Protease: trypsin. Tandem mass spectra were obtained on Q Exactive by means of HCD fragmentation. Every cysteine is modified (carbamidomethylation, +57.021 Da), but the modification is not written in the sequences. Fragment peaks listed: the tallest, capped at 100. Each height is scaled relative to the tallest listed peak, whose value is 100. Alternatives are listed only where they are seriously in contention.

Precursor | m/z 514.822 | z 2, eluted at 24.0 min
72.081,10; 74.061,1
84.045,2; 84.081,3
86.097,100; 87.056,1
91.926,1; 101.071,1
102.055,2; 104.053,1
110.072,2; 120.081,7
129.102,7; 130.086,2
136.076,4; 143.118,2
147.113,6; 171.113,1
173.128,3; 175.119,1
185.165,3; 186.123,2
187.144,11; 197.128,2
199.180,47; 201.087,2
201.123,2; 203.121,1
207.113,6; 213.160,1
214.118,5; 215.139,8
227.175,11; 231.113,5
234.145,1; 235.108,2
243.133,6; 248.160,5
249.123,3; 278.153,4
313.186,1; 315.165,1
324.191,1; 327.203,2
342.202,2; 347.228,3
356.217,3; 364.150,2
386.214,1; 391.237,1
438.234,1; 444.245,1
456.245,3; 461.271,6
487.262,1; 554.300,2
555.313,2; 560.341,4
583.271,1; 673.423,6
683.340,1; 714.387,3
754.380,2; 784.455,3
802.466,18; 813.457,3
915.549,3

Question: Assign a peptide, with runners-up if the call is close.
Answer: IIELVNVTK - 0.99

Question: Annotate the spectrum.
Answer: 147.113 y1, 248.160 y2, 347.228 y3, 461.271 y4, 560.341 y5, 673.423 y6, 802.466 y7, 915.549 y8, 227.175 b2, 356.217 b3, 129.102 y1-18, 130.086 y1-17, 444.245 y4-17, 784.455 y7-18, 199.180 a2, 173.128 VT-28 internal, 185.165 LV-28 internal, 186.123 VN-28 internal, 201.123 VT internal, 213.160 LV internal, 214.118 VN internal, 215.139 IE-28 internal, 243.133 IE internal, 313.186 VNV internal, 315.165 NVT internal, 324.191 ELV-18 internal, 327.203 LVN internal, 342.202 ELV internal, 456.245 ELVN internal, 72.081 Imm-V, 74.061 Imm-T, 84.045 Imm-E-18, 84.081 Imm-K-17, 86.097 Imm-L/I, 87.056 Imm-N, 102.055 Imm-E